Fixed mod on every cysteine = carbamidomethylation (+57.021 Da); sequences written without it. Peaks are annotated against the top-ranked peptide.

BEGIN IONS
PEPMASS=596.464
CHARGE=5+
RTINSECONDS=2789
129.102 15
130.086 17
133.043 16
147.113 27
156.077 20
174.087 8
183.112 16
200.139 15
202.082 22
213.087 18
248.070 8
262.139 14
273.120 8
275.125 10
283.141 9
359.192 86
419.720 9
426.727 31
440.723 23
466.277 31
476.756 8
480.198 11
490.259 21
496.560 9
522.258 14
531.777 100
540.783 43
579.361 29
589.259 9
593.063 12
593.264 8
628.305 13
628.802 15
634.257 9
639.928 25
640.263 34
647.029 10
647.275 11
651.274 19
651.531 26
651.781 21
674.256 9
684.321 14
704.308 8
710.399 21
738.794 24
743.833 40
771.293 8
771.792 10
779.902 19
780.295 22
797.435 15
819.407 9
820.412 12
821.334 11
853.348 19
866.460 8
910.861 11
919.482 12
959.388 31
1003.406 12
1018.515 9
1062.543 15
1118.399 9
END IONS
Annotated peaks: 147.113 y1 +K; 262.139 y2 +D; 359.192 y3 +P; 821.334 y7; 738.794 y12++; 853.348 y14++ +TQ; 910.861 y15++ +D; 959.388 y16++ +P; 639.928 y16+++; 129.102 y1-H2O; 130.086 y1-NH3; 466.277 b4-NH3; 579.361 b5-NH3; 710.399 b6-NH3; 797.435 b7-NH3; 522.258 b9-H2O++; 628.305 b11-H2O++; 200.139 a2; 593.063 prec-NH3^5; 133.043 immonium C(cam); 593.264 prec-NH3^5 M+1; 628.802 b11-H2O++ M+1; 640.263 y16+++ M+1
Top candidate: QVVRIMSCSPDTQCSRDHSMEDPDK (confidence 90%)
Calculated mass: 2977.2787 Da
Backbone bonds with an ion: 8 of 24
Precursor neutral mass: 2977.284 Da

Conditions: Digestion protease: trypsin. Measured on Orbitrap Exploris 480 (HCD).